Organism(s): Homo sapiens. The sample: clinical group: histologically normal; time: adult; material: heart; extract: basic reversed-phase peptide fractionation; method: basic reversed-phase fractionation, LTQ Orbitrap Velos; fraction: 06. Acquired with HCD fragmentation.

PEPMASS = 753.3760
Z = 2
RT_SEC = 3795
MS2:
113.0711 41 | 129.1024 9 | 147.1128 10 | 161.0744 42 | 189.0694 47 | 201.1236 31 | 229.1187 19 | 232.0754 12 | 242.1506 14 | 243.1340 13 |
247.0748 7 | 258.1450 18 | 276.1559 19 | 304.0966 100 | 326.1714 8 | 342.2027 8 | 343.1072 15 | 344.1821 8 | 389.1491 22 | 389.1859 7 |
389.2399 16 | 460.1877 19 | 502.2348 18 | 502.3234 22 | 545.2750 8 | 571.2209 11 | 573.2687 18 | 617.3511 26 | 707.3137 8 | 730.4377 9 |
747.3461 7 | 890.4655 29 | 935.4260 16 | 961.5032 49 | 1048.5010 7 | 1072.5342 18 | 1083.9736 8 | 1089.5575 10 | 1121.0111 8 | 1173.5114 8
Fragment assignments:
147.11: y1
276.16: y2
389.24: y3
502.32: y4
617.35: y5
730.44: y6
890.47: y7
961.50: y8
1089.56: y9
189.07: b2
304.10: b3
129.10: y1-H2O
258.15: y2-H2O
1072.53: y9-NH3
161.07: a2
201.12: DL-CO internal
229.12: DL internal
232.08: AC(+57.02) internal
242.15: LQ internal
243.13: IE internal
247.07: MD internal
342.20: IDL internal
389.15: C(+57.02)ID internal
460.19: AC(+57.02)ID internal
502.23: C(+57.02)IDL internal
Rank 1: GMDLQAC(+57.02)IDLIEK (prob. 99%)
Modifications: carbamidomethylation on C7
Monoisotopic mass: 1504.7266 Da
Error: +7.2 ppm
Matched intensity: 77%
Stretches of unproven order: G1-M2